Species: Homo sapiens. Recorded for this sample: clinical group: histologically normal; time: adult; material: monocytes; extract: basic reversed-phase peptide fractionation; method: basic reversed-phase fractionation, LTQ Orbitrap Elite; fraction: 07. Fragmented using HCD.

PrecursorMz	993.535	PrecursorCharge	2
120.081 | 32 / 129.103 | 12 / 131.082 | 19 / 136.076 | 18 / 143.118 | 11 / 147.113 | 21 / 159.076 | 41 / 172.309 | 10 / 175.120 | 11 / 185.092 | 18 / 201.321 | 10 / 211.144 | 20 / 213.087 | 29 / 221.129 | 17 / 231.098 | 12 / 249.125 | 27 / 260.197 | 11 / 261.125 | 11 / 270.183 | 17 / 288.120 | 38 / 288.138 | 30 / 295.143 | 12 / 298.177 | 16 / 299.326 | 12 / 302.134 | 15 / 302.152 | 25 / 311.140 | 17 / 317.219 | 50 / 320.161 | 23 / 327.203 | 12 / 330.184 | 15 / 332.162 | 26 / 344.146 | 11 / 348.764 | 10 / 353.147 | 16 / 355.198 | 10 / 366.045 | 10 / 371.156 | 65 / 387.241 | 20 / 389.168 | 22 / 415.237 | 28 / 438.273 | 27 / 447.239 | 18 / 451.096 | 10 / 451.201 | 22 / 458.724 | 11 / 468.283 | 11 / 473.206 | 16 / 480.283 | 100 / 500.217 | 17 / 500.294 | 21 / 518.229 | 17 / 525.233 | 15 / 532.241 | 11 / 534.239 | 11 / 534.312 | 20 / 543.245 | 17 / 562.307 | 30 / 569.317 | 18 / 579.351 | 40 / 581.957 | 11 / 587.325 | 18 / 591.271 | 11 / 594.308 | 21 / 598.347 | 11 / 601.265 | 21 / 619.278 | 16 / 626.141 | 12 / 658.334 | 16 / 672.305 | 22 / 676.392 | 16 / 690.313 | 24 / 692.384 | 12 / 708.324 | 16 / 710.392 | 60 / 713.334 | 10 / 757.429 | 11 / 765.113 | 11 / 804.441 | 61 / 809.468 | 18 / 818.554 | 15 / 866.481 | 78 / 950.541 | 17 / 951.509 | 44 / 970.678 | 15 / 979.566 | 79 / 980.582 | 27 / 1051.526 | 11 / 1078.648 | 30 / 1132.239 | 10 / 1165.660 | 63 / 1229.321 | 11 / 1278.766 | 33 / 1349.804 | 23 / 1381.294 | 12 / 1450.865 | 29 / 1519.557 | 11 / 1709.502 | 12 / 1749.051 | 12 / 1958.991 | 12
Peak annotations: 147.113 = y1 +K; 260.197 = y2 +I; 317.219 = y3 +G; 480.283 = y4 +Y; 579.351 = y5 +V; 710.392 = y6 +M; 809.468 = y7 +V; 866.481 = y8 +G; 979.566 = y9 +L; 1078.648 = y10 +V; 1165.660 = y11 +S; 1278.766 = y12 +L; 1349.804 = y13 +A; 159.076 = b2 +SA; 288.120 = b3 +E; 389.168 = b4 +T; 708.324 = b7 +FTA; 129.103 = y1-H2O; 371.156 = b4-H2O; 518.229 = b5-H2O; 619.278 = b6-H2O; 690.313 = b7-H2O; 131.082 = a2; 213.087 = ET-H2O internal; 221.129 = TF-CO internal; 231.098 = ET internal; 249.125 = TF internal; 270.183 = VLG internal; 288.138 = GVM internal; 302.134 = AET internal; 302.152 = FTA-H2O internal; 320.161 = FTA internal; 330.184 = VMV internal; 451.201 = MVYG internal; 120.081 = imm(F); 136.076 = imm(Y)
Best candidate: SAETFTALSVLGVMVYGIK - 99%
Formula: C91H148N20O27S | Theoretical neutral mass: 1985.0544 Da | Matched intensity: 53% | Bonds covered: 16 of 18 | Source protein: ATP synthase peripheral stalk subunit b, mitochondrial (ATP5PB, P24539) | Protein positions: 96-114 | Measured neutral mass: 1985.055 Da